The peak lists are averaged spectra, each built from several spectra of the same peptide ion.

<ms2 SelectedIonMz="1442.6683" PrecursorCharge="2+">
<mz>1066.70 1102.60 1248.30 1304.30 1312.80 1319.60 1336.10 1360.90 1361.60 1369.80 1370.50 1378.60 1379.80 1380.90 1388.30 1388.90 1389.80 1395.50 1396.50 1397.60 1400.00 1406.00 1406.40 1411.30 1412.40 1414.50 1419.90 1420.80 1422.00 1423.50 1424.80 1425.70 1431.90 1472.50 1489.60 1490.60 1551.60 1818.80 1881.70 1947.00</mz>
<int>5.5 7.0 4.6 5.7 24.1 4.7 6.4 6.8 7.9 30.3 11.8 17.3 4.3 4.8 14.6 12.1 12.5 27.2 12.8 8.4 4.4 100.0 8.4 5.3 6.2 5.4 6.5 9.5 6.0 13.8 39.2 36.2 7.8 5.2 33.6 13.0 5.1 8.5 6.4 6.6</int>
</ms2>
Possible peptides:
1) VFTFSVGQHNYDRGPIQWMAC(+57.02)ENK, 0.90
Modifications: carbamidomethylation on C21
Elemental formula: C128H186N36O37S2
Monoisotopic mass: 2883.3221 Da
Matched intensity: 36%
Bond coverage: 9 of 23
Protein match: Voltage-dependent calcium channel subunit alpha-2/delta-1 (Cacna2d1, P54290)
Peak labels: y18 2+ 1102.60, b22 2+ 1312.80, y22 2+ 1319.60, b23 2+ 1369.80, b12-NH3 1378.60, b12 1395.50, b12 M+1 1396.50, y12-NH3 1472.50, y12 1489.60, y12 M+1 1490.60, b13 1551.60, b16 1818.80, y15 1881.70, b17 1947.00

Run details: In terms of species, the sample is from Rattus norvegicus. The data were collected using CID fragmentation. The fragment scans are low resolution (about ±0.5 m/z).